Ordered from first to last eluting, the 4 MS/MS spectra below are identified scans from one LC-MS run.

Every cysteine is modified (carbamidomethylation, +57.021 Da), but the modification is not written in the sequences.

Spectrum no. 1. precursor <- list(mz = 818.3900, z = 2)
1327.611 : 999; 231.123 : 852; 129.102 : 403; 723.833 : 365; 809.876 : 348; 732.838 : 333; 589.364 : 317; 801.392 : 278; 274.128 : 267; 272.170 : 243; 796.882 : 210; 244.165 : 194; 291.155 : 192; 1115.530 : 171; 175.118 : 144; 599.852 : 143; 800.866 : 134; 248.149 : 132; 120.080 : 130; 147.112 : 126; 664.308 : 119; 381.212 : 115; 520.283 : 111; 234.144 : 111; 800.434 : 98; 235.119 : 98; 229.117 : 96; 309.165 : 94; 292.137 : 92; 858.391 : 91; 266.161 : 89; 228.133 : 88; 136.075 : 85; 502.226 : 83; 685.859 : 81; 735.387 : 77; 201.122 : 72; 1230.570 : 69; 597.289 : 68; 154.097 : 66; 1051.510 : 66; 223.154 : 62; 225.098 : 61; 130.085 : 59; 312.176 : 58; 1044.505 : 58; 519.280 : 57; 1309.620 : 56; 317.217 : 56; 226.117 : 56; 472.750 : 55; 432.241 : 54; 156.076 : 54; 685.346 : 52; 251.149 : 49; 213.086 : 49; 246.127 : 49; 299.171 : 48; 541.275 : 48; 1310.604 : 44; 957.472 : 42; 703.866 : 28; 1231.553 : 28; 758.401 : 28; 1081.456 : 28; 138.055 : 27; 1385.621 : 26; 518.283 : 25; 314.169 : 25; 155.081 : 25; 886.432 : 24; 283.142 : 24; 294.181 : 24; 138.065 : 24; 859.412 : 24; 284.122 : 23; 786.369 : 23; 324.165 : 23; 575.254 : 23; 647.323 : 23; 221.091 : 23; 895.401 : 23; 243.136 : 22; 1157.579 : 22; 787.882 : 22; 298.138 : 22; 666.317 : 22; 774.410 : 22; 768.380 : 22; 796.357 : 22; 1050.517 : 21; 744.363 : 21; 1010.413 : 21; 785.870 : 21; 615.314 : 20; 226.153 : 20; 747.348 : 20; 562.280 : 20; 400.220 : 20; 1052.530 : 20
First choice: [+43.0058]-KHPDASVNFSEFSK - 99%
Mods: carbamylation on the N-terminus
Cleavages seen: 12 of 13
Ions assigned: immonium F at 120.080, y1-H2O at 129.102, y1-NH3 at 130.085, y1 at 147.112, y2 at 234.144, int(PDA) at 284.122, b2-H2O at 291.155, b2-NH3 at 292.137, b2 at 309.165, y3 at 381.212, b5-NH3 at 575.254, y5 at 597.289, y12^2+ at 664.308, y13-H2O^2+ at 723.833, y13^2+ at 732.838, y6 at 744.363, parent-NH3^2+ at 809.876, y7 at 858.391, y8 at 957.472, y9 at 1044.505, y10 at 1115.530, y11 at 1230.570, y12-H2O at 1309.620, y12-NH3 at 1310.604, y12 at 1327.611, b12-NH3 at 1385.621

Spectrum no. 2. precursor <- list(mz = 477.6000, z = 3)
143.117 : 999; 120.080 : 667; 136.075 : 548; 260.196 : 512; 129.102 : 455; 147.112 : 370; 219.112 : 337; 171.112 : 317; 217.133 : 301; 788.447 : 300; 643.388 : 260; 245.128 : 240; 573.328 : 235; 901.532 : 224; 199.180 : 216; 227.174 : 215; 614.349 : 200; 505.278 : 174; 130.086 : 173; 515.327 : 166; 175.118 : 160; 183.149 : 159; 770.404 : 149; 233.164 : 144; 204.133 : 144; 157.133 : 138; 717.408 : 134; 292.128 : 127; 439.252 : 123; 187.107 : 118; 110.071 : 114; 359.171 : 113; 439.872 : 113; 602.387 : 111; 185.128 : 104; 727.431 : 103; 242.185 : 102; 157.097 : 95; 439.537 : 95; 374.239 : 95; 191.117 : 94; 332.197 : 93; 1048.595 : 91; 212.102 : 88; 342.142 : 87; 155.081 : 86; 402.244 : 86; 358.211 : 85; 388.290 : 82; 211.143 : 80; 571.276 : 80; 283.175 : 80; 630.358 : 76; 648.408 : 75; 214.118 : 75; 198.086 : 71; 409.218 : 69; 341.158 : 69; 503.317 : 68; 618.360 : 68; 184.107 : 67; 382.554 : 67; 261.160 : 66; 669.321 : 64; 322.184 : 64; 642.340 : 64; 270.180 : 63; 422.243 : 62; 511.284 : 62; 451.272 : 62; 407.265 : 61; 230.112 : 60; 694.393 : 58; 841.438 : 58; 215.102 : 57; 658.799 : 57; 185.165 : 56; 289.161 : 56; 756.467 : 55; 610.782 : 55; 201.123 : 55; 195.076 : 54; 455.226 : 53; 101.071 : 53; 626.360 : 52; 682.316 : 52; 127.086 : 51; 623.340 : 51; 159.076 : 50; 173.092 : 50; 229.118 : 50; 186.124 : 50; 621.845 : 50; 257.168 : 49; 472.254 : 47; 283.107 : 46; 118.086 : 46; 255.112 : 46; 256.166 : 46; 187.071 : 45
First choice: AVN[+0.9840]PFLADVDKLK - 98%
Mods: deamidation on N3
Cleavages seen: 11 of 12
Ions assigned: immonium F at 120.080, y1-H2O at 129.102, y1-NH3 at 130.086, a2 at 143.117, y1 at 147.112, b2 at 171.112, y2-H2O at 242.185, y2 at 260.196, int(FLA) at 332.197, int(PFL) at 358.211, y10^3+ at 382.554, y3 at 388.290, y8^2+ at 451.272, y4 at 503.317, y10^2+ at 573.328, y5 at 602.387, y6 at 717.408, y7 at 788.447, y8 at 901.532, y9 at 1048.595

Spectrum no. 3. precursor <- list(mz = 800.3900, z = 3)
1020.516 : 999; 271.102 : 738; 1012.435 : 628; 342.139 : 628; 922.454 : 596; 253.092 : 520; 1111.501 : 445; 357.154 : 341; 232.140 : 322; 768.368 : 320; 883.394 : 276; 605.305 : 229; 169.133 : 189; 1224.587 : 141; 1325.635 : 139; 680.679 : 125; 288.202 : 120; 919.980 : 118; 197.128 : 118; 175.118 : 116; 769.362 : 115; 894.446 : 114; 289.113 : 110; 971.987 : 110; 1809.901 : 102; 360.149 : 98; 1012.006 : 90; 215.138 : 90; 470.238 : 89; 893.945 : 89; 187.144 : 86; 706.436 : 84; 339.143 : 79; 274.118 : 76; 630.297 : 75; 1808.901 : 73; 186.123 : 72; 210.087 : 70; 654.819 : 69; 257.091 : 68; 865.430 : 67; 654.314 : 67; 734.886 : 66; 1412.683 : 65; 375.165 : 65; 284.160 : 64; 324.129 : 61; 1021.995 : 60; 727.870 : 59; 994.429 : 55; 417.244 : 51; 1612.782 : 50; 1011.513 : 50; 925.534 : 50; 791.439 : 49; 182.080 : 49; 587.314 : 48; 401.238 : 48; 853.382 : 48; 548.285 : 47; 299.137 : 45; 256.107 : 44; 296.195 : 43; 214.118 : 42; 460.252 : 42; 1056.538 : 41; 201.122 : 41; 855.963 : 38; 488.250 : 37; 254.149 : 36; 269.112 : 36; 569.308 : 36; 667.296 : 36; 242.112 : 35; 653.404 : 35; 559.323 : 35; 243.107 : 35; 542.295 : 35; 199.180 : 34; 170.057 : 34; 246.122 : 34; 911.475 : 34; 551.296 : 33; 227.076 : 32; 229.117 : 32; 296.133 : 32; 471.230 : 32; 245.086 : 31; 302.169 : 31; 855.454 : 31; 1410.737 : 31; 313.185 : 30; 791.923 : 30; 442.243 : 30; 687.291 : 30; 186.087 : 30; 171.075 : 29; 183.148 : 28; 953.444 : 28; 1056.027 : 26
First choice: [+43.0058]-GSTAPVGGGAFPTIVEREPWDGR - 90%
Mods: carbamylation on the N-terminus
Cleavages seen: 10 of 22
Ions assigned: b2-H2O at 170.057, y1 at 175.118, int(GGA) at 186.087, int(VGG) at 214.118, y2 at 232.140, int(GGGA) at 243.107, int(PVG) at 254.149, b3-H2O at 271.102, b3 at 289.113, b4-H2O at 342.139, b4 at 360.149, y5 at 630.297, y12^2+ at 727.870, y15^2+ at 865.430, y16^2+ at 893.945, y16^2+ isotope at 894.446, y17^2+ at 922.454, y18^2+ at 971.987, y19-H2O^2+ at 1011.513, y19-NH3^2+ at 1012.006, y19^2+ at 1020.516, y20^2+ at 1056.027, y20^2+ isotope at 1056.538

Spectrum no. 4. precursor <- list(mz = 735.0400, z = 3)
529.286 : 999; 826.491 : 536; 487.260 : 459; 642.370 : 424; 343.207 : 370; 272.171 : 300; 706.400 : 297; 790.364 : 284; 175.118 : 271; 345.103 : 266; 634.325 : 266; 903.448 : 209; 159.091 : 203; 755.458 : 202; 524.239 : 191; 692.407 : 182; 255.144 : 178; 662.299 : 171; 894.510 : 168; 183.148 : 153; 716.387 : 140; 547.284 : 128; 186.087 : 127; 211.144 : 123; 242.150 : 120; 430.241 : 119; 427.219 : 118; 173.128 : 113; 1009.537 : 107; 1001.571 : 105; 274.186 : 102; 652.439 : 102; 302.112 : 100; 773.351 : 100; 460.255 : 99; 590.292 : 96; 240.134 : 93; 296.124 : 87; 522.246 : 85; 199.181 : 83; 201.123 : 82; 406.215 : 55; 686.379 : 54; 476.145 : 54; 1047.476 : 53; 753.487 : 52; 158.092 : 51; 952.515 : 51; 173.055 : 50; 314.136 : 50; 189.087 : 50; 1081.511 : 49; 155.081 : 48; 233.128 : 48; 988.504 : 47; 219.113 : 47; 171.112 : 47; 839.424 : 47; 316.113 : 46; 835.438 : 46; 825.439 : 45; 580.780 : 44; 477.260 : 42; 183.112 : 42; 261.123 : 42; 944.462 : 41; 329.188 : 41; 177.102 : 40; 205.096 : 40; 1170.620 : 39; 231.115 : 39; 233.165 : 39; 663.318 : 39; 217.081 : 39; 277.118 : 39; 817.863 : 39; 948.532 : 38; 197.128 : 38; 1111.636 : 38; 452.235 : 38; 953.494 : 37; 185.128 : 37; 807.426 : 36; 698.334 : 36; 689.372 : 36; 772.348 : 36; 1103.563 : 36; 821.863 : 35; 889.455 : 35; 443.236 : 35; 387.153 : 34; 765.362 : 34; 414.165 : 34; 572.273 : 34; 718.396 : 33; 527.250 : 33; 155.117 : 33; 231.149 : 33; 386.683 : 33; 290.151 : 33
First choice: DTPLYTDNTAN[+0.9840]GIALLWAPR - 90% or DTPLYTDN[+0.9840]TANGIALLWAPR - 5%
Mods: deamidation on N11
Cleavages seen: 12 of 19
Ions assigned (top candidate): y1-NH3 at 158.092, immonium W at 159.091, y1 at 175.118, a2 at 189.087, b2 at 217.081, int(GIA) at 242.150, y2-NH3 at 255.144, y2 at 272.171, b3-H2O at 296.124, b3 at 314.136, y3 at 343.207, b4 at 427.219, y4 at 529.286, b5-H2O at 572.273, y5 at 642.370, y6 at 755.458, y15^2+ at 807.426, y7 at 826.491, y10 at 1111.636

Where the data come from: This one is from Homo sapiens. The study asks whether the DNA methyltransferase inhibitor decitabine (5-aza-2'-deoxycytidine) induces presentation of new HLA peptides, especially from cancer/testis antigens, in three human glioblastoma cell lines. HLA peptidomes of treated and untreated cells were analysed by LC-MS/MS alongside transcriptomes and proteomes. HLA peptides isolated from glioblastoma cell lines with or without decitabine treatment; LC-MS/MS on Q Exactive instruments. Conditions of this sample: material: glioblastoma cell line cells. Fragmentation used: HCD.